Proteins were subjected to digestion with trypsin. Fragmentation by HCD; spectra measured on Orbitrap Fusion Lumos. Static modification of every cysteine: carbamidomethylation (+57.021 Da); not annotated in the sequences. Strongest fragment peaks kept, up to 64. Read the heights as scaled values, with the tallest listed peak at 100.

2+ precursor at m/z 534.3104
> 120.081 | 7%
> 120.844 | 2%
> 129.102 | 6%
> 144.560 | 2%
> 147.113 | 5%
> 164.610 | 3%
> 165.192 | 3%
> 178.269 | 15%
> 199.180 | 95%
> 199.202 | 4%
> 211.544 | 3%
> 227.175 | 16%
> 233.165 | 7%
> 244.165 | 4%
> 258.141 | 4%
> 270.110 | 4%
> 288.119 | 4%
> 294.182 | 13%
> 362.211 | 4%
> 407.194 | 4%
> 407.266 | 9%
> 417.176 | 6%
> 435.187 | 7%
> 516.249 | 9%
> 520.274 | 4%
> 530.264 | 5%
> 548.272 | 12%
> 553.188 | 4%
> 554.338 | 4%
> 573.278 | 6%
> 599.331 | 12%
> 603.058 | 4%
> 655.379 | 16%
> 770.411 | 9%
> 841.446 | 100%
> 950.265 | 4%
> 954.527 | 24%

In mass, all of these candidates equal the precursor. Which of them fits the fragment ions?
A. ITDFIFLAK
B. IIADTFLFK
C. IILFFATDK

IIADTFLFK, labeled B. Tally of matched b and y ions: 2 for A, 9 for B and 4 for C.

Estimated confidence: very strong
Peaks accounted for: 147.113 (y1), 294.182 (y2), 407.266 (y3), 554.338 (y4), 655.379 (y5), 770.411 (y6), 841.446 (y7), 954.527 (y8), 227.175 (b2), 129.102 (y1-H2O), 199.180 (a2), 270.110 (int. ADT-H2O), 288.119 (int. ADT), 362.211 (int. TFL), 435.187 (int. ADTF), 120.081 (F immonium)